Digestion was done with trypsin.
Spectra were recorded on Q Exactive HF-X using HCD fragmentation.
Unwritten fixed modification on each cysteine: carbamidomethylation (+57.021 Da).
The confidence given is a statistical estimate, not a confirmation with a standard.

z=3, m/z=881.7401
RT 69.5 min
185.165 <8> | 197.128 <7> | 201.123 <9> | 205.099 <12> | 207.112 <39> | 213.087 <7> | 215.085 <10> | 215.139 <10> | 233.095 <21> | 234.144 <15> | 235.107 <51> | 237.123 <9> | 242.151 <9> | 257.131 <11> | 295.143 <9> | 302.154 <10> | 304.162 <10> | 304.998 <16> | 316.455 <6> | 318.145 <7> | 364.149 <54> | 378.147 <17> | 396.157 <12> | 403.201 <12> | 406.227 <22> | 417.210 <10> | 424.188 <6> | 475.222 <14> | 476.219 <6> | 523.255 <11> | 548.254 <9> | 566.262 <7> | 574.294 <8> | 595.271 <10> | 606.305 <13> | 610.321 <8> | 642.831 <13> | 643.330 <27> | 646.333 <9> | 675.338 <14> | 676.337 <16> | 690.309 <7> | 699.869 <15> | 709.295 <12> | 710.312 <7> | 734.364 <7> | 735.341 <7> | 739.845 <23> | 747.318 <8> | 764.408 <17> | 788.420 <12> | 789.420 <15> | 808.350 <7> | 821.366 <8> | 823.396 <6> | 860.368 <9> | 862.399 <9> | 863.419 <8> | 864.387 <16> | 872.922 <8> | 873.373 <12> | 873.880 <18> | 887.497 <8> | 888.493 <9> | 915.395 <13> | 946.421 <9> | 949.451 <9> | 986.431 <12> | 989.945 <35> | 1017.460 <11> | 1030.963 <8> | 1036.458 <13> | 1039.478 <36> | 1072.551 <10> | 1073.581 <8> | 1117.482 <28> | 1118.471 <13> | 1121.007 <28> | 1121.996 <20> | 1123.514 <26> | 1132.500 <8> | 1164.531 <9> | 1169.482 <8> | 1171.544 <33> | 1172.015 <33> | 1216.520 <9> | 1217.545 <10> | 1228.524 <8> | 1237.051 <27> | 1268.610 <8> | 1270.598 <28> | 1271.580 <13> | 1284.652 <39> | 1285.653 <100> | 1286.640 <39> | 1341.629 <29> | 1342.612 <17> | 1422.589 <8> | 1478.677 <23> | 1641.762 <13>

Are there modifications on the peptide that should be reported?
None to report.

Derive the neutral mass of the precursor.
Using (m/z − 1.00728) × 3, the mass is 2642.198 Da.

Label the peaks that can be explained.
234.14 y2 +SK, 406.23 y4 +TA, 606.31 y6 +AE, 734.36 y7 +Q, 949.45 y9 +SQ, 1123.51 y11 +SS, 1270.60 y12 +F, 1341.63 y13 +A, 1478.68 y14 +H, 739.85 y14^2, 1641.76 y15 +Y, 821.37 y15^2, 946.42 y17^2 +SY, 989.95 y18^2 +S, 1039.48 y19^2 +V, 1121.01 y20^2 +Y, 1171.54 y21^2 +T, 1237.05 y22^2 +M, 302.15 b3 +AVM, 403.20 b4 +T, 566.26 b5 +Y, 295.14 y6-NH3^2, 1030.96 y19-NH3^2, 1228.52 y22-NH3^2, 548.25 b5-H2O, 378.15 internal MTY-H2O, 396.16 internal MTY

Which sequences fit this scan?
AVMTYVSSYYHAFSSSQQAETASK [near certain, 99%]
Likely interfering peptide: AYELPDGQVITVGNER, 2+, precursor 880.94. Ions: 235.11 b2, 304.16 y2, 364.15 b3, 475.22 y4, 574.29 y5, 675.34 y6, 788.42 y7, 887.50 y8, 1284.65 y12